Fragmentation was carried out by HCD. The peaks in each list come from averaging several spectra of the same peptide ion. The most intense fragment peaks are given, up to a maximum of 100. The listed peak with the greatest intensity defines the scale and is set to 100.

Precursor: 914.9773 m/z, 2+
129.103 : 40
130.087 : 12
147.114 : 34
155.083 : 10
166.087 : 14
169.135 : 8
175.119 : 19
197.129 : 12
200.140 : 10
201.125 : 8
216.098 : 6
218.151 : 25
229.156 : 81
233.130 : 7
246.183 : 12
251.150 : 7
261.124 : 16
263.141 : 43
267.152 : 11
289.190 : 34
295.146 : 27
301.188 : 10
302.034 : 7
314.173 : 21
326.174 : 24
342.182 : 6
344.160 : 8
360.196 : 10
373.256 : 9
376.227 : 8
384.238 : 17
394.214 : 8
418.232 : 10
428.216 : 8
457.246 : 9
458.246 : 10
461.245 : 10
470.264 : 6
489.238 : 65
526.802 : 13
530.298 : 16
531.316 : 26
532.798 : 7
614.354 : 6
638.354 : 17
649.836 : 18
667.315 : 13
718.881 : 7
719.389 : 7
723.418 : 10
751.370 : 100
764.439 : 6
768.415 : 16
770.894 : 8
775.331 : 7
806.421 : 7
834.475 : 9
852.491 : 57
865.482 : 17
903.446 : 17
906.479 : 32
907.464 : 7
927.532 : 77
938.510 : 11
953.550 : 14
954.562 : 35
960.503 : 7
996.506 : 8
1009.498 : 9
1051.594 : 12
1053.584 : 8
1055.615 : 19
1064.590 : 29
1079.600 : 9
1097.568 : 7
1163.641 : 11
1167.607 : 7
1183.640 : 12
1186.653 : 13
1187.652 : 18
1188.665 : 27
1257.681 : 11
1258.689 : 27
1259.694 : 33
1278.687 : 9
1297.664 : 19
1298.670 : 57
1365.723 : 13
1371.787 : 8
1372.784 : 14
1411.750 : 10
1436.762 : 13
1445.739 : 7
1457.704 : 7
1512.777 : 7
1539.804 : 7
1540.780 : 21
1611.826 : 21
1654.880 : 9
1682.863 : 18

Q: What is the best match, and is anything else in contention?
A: RNLPIETN[Deamidated]IMDLEAAK
Assignment confidence: very strong, 99%
Could also be: none

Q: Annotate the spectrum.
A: y1-H2O at 129.103, y1-NH3 at 130.087, y1 at 147.114, y2-H2O at 200.140, y2-NH3 at 201.125, y2 at 218.151, y3 at 289.190, int(LEA) at 314.173, b3 at 384.238, y4 at 418.232, b8-H2O(2+) at 461.245, b8(2+) at 470.264, b9(2+) at 526.802, y5 at 531.316, b11(2+) at 649.836, b6 at 723.418, b13(2+) at 770.894, b14(2+) at 806.421, precursor-NH3(2+) at 906.479, b10 at 1183.640, b11 at 1298.670, b12 at 1411.750, y13 at 1445.739, a13 at 1512.777, b13 at 1540.780, b14 at 1611.826, y15-H2O at 1654.880, b15 at 1682.863

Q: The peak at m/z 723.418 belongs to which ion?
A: At m/z 723.418: b6, corresponding to the first 6 residues (RNLPIE), charge 1+.

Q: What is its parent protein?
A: Alanine--tRNA ligase (alaS, P00957), residues 622 to 637.

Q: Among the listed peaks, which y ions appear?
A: y1, y2, y3, y4, y5 and y13.